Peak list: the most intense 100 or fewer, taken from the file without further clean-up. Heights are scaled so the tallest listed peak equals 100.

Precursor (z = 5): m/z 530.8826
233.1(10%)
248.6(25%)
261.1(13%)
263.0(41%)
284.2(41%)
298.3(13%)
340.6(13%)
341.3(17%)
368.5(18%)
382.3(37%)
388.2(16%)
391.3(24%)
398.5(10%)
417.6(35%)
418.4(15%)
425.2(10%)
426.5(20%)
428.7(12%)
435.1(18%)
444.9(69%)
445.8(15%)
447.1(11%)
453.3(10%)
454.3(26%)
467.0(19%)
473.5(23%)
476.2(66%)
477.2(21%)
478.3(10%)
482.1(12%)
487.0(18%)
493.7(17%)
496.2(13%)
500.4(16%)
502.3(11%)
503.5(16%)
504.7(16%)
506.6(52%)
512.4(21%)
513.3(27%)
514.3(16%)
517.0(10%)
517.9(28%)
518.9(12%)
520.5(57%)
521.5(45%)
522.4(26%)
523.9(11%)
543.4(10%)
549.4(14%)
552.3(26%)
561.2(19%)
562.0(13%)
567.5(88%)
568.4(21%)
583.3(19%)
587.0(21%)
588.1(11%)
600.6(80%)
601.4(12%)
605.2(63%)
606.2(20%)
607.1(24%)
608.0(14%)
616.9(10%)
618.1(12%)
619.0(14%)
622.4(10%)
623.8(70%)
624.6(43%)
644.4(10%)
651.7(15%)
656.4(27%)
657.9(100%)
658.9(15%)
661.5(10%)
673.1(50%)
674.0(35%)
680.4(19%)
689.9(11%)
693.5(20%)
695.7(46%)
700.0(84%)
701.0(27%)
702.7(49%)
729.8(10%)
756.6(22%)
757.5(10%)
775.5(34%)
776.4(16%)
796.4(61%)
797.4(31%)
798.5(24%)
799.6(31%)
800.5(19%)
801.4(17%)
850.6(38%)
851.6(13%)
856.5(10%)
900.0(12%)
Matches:
* RSHDALTAVTSLSVDKTSGEK[+42.0106]HLR (55%)
* RSHDALTAVTSLSVDK[+42.0106]TSGEKHLR (40%)
These differ only in where the modification sits.
Neutral mass: 2649.377 Da
Marked peaks, taking the likeliest candidate:
425.2  y(3)+ +HLR
700.0  y(12)++
756.6  y(13)++ +L
850.6  y(15)++ +TS
900.0  y(16)++ +V
600.6  y(16)+++
657.9  y(18)+++ +TA
695.7  y(19)+++ +L
496.2  b(4)+
284.2  b(5)++ +A
680.4  b(6)+ +L
476.2  b(9)++ +TAV
567.5  y(15)+++ or b(5)+

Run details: enzyme=trypsin. Mass spectrometer LTQ Orbitrap Elite, fragmentation CID. Fragment m/z values are accurate only to about 0.5.